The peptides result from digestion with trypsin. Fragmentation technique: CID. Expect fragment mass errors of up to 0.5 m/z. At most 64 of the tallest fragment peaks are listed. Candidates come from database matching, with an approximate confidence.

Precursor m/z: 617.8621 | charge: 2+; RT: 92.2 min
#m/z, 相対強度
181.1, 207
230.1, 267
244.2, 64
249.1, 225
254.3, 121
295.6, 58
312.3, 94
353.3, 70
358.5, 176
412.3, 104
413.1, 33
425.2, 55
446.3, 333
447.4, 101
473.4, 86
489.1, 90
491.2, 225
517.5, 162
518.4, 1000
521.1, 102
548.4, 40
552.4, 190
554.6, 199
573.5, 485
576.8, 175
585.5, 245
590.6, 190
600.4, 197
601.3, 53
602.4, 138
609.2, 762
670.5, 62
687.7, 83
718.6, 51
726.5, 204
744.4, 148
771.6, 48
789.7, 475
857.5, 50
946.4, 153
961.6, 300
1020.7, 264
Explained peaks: 446.3 y4, 517.5 y5 +A, 687.7 y7 +AV, 744.4 y8 +G, 857.5 y9 +L, 1020.7 y10 +Y, 491.2 b4, 548.4 b5 +G, 718.6 b7 +AV, 789.7 b8 +A, 961.6 b10 +AT, 670.5 y7-NH3, 726.5 y8-H2O, 473.4 b4-H2O, 771.6 b8-H2O, 609.2 p-H2O^2, 447.4 y4 13C
Peptide: TLYLGAVAATVR (99%)
Elemental formula: C56H95N15O16
Mass error: +1.2 ppm
Explained intensity: 42%
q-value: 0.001
Termini: one end was not made by the enzyme
Residues the ladder does not order: T1-L2, A6-V7, A9-T10, V11-R12